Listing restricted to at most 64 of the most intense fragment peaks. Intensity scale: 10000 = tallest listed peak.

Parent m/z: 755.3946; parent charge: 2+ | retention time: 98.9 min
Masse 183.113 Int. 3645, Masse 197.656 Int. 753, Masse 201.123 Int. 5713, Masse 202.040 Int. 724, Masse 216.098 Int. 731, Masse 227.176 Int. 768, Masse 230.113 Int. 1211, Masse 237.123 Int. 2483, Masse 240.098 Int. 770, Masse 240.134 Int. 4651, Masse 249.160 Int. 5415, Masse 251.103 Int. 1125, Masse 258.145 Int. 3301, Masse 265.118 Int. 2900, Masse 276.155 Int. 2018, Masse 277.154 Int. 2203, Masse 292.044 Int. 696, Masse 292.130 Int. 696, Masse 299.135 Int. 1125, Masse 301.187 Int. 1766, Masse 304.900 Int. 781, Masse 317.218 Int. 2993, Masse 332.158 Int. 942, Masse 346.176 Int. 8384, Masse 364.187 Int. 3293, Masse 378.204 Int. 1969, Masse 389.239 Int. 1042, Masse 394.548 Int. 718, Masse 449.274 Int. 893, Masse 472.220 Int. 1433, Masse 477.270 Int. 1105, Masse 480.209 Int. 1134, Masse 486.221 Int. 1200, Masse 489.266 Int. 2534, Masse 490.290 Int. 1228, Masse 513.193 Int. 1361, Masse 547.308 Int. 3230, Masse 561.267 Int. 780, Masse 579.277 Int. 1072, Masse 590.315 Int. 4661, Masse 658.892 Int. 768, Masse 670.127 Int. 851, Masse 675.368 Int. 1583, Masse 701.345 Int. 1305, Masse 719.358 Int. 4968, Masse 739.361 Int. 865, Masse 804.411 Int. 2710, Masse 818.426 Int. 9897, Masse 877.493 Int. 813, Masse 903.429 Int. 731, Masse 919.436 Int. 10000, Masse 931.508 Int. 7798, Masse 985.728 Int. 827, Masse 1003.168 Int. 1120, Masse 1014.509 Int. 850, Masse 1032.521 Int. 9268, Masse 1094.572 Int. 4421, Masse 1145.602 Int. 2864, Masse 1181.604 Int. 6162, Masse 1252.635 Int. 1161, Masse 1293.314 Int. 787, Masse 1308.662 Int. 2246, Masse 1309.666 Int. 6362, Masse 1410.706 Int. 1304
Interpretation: VTGASYIVETGDGLK [99%]
Modifications: none
Elemental formula: C66H108N16O24
Mass error: +1.6 ppm
Explained intensity: 51%
Bonds covered: 11 of 14
Species: Chlorobaculum tepidum
Observed mass: 1508.775 Da
Order not shown by the fragments: G11-D12, G13-K15
Marked peaks: y3+ 317.218, y5+ 489.266, y6+ 590.315, y7+ 719.358, y8+ 818.426, y9+ 931.508, y10+ 1094.572, y11+ 1181.604, y12+ 1252.635, y13+ 1309.666, y14+ 1410.706, b2+ 201.123, b3+ 258.145, b6+ 579.277, y7-H2O+ 701.345, b2-H2O+ 183.113, b3-H2O+ 240.134, b6-H2O+ 561.267, internal-GAS 216.098, internal-TGA 230.113, internal-YI-CO 249.160, internal-SY 251.103, internal-YI 277.154
Apparently also in the isolation window: VTYLIDEQGTIEK [z=2] - y2+ 276.155, b3+ 364.187, y3+ 389.239, b4+ 477.270, y4+ 490.290, y5+ 547.308, y6+ 675.368, y7+ 804.411, y8+ 919.436, y9+ 1032.521, y10+ 1145.602, y11+ 1308.662

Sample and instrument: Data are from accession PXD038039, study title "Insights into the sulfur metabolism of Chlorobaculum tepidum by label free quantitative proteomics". organism=Chlorobaculum tepidum TLS. Experimental condition: material: whole cell lysate; time: 40 hours post incubation. Digested with trypsin. The experiment used HCD for fragmentation.